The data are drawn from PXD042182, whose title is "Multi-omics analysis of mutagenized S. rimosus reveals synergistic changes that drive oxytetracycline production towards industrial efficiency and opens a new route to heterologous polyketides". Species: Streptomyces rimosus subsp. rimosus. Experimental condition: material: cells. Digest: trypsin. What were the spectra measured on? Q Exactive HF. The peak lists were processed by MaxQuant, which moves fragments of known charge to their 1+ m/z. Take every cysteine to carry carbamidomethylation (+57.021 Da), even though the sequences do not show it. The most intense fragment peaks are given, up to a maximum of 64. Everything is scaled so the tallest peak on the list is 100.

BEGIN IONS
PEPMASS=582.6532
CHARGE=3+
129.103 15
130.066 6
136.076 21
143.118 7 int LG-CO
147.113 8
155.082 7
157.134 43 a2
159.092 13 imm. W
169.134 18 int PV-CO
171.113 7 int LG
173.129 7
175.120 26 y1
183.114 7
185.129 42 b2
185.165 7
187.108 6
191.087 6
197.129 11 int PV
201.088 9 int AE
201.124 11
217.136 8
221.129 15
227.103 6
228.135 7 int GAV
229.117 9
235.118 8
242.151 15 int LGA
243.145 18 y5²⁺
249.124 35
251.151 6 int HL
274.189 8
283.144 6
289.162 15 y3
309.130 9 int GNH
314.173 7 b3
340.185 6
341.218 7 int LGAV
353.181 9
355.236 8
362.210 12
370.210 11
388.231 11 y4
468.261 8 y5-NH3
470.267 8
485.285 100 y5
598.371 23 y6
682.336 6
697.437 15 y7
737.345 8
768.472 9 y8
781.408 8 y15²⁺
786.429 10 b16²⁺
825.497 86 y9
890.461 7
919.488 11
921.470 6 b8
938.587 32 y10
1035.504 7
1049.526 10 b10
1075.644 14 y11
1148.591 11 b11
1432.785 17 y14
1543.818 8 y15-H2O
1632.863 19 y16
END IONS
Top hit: IAEWGNHLGAVLPVGGR
Estimated confidence: 0.99
Competing matches: none
Modified residues: none
Calculated mass: 1744.9373 Da
Matched intensity: 69%
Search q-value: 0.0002
Protein match: Phosphoheptose isomerase 1 (gmhA1, A0ABY3YVY1)
Location: 30-46
Species: Streptomyces rimosus
Order not shown by the fragments: W4-N6